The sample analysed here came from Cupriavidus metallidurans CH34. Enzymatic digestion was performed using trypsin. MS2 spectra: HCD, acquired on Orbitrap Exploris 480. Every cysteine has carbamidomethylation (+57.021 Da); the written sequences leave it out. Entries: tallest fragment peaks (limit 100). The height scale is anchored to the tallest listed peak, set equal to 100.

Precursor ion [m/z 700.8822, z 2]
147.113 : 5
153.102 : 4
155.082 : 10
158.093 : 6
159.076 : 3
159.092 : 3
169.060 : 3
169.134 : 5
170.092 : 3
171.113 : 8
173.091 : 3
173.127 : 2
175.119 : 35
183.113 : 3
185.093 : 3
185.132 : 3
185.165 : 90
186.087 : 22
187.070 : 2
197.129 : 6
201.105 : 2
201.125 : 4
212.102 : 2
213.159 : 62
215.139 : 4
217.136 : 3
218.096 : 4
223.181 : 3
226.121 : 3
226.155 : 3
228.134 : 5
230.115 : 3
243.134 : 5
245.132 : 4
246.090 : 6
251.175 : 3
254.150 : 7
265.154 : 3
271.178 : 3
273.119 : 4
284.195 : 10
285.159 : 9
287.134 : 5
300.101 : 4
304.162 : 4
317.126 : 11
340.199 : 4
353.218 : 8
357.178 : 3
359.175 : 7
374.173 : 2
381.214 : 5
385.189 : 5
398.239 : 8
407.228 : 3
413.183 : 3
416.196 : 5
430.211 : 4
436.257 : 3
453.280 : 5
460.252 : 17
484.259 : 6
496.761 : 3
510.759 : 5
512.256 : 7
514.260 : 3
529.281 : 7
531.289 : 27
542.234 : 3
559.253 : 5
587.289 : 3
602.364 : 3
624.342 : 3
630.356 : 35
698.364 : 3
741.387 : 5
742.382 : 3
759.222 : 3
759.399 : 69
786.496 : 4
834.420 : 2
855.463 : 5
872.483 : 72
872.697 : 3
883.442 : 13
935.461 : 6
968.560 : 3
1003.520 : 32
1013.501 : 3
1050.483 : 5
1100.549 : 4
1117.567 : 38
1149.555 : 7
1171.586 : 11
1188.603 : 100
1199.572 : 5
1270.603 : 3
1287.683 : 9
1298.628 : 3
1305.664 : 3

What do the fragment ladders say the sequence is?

Precursor record: m/z 700.8822 | charge 2+ | neutral mass 1399.750 Da.

y-ion ladder, read starting at the C-terminus, from H2O plus a proton (19.018):
y1 175.119: +156.101 = R
y2 304.162: +129.043 = E
y ion 460.252: +156.090 = a gap (could be R, or G + V, in either order)
y ion 531.289: +71.037 = A
y ion 630.356: +99.067 = V
y ion 759.399: +129.043 = E
y ion 872.483: +113.084 = L/I
y ion 1003.520: +131.037 = M
y ion 1117.567: +114.047 = N
y ion 1188.603: +71.036 = A
y ion 1287.683: +99.080 = V
Gap from the last y ion to MH+: 113.07 = L/I

The b-ion series, read from the N-terminus, with a start of 1.007 (one proton):
b2 213.159: +212.152 = a gap (could be L/I + V, in either order)
b3 284.195: +71.036 = A
b4 398.239: +114.044 = N
b5 529.281: +131.042 = M

Result: LVANMLEVA{156.090}ER, incomplete where a mass is shown. I and L are not distinguished.

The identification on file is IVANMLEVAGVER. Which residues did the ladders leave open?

GV accounts for the 156.090 gap (calc. 156.090).
The whole peptide comes to 1399.749 Da, against 1399.750 measured.

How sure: 0.99
Marked peaks: y11 1188.603, a2 185.165, y8 872.483, y7 759.399, b2 213.159, y10 1117.567, y6 630.356, y1 175.119, y9 1003.520, y5 531.289, int AN 186.087, y4 460.252, y11-17 1171.586, int ANM 317.126, b3 284.195, y12 1287.683, b4 398.239, int VA 171.113, b5 529.281, b5-17 512.256, int NML 359.175, y1-17 158.093, int NM 246.090, int LE 243.134, y8-17 855.463, y7-18 741.387, int VANM 416.196, int VAG 228.134, b4-17 381.214, y2-17 287.134, int LE-28 215.139, int ML 245.132, int NM-28 218.096, y10-17 1100.549, y2 304.162, int ANML 430.211, int ML-28 217.136, int EVAG 357.178, y5-17 514.260, int MLE 374.173